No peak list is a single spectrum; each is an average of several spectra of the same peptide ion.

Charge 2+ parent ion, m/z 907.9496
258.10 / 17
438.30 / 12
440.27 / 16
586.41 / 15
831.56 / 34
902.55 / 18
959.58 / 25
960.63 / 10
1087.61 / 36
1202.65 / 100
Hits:
1) ISAGEGVGGAGGAYSYSALK | 60%
2) something unlisted | 40%
Explained peaks: 1087.61 is y11, 831.56 is y7, 959.58 is y9, 902.55 is y8, 440.27 is b5-H2O, 586.41 is a7, 960.63 is y9 isotope

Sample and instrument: Species sampled: Zea mays. Spectra were acquired by HCD fragmentation. Fragment masses are of low resolution, good to about 0.5 m/z.